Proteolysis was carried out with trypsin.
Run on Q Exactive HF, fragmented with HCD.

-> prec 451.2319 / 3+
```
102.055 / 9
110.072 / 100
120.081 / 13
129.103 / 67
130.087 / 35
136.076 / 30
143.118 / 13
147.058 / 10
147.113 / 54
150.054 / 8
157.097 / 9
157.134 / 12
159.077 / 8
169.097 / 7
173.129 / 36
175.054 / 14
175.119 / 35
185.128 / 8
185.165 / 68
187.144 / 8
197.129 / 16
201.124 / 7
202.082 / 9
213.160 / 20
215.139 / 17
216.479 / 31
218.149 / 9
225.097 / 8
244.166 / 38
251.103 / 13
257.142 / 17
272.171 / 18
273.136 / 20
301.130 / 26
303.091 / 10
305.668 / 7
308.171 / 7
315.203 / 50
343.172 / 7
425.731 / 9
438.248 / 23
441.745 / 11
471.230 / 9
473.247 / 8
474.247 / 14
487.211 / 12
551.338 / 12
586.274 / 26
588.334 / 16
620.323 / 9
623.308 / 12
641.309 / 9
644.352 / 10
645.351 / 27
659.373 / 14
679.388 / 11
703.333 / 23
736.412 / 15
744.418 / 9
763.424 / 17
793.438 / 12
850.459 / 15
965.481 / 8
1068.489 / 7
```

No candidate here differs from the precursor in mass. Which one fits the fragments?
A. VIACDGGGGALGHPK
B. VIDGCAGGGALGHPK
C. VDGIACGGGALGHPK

A, sequence VIACDGGGGALGHPK. b and y ions matched: 12 for A, 8 for B and 7 for C.

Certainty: secure
Peak labels:
imm H	110.072
y1-H2O	129.103
y1-NH3	130.087
y1	147.113
a2	185.165
b2	213.160
y2	244.166
internal LGH	308.171
y10++	425.731
y4	438.248
y5	551.338
y7	679.388
y8	736.412
y9	793.438
y10	850.459
y11	965.481
y12	1068.489